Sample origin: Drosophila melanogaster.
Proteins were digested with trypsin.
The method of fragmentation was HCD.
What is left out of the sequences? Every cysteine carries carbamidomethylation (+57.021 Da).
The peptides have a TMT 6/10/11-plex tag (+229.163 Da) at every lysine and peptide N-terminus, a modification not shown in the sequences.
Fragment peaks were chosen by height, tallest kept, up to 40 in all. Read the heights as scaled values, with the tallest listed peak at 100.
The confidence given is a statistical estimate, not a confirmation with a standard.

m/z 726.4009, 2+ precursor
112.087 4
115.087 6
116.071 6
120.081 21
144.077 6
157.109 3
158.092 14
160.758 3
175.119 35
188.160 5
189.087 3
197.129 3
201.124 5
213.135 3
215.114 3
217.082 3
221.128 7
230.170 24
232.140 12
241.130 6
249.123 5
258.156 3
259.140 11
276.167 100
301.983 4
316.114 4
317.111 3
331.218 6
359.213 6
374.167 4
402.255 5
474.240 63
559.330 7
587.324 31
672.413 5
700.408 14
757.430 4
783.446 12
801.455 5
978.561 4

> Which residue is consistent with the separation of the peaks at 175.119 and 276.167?
The gap amounts to 101.048; the matching residue is threonine (T) at residue mass 101.048.

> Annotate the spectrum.
175.119,y1+ +R
276.167,y2+ +T
978.561,y8+
359.213,b1+ +E
474.240,b2+ +D
587.324,b3+ +L
700.408,b4+ +I
801.455,b5+ +T
157.109,y1-H2O+
158.092,y1-NH3+
258.156,y2-H2O+
259.140,y2-NH3+
374.167,y3-NH3+
783.446,b5-H2O+
331.218,a1+
559.330,a3+
672.413,a4+
189.087,int DT-CO
217.082,int DT
221.128,int TF-CO
249.123,int TF
112.087,imm R-NH3
120.081,imm F
230.170,intact tag

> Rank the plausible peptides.
EDLITFIDTR
Estimated confidence: 99%
Alternative assignments: none close

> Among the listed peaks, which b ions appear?
b1, b2, b3, b4 and b5.

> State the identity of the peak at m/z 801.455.
The signal at m/z 801.455 is annotated b5+: the first 5 residues (EDLIT), charge 1+.

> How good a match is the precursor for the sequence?
By calculation the m/z is 726.4008, which means an error of +0.1 ppm.

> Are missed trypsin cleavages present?
No missed sites.